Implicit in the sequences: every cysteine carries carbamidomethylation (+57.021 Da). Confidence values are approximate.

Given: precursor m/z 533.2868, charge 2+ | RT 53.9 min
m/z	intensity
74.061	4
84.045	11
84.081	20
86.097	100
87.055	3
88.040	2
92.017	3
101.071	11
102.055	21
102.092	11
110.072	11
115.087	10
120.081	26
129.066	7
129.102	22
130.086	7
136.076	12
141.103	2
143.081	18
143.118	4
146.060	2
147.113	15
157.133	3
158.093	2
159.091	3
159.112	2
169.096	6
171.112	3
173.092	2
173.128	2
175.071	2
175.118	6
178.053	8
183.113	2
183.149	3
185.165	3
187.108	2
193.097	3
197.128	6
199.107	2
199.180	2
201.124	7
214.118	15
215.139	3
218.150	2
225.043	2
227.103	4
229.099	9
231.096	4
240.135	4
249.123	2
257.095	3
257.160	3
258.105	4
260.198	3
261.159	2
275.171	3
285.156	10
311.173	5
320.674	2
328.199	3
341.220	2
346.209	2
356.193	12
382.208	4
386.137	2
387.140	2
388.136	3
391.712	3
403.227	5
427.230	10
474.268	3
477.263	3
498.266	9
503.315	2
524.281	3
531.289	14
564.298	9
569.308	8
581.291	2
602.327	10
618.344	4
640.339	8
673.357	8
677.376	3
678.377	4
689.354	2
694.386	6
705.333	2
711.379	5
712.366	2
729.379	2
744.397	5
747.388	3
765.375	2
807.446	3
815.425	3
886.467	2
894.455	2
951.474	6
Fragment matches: [(115.087, "a2"), (143.081, "b2"), (169.096, "y2-H2O"), (187.108, "y2"), (214.118, "b3"), (257.160, "a4"), (285.156, "b4"), (328.199, "a5"), (356.193, "b5"), (427.230, "b6"), (498.266, "b7"), (524.281, "precursor-H2O++"), (569.308, "b8"), (640.339, "b9"), (711.379, "b10")]
Peptide: AAAAAAAAAAAPPA
ID confidence: 98%
Modified residues: none; Matched intensity: 19%; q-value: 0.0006; Precursor neutral mass: 1064.559 Da; Order taken from the database: A11-P12, P13-A14
Probably mixed in: LGFEDGSVLK (2+, m/z 532.78): y1 147.113, b2 171.112, y2 260.198, y5 503.315, y6 618.344, y7 747.388, y8 894.455, y9 951.474

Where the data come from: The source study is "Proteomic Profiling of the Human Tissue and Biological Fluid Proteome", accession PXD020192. Species: Homo sapiens. Experimental condition: material: medulla oblongata; clinical group: normal. Digestion enzyme: trypsin. MS2 spectra: HCD, acquired on Q Exactive HF.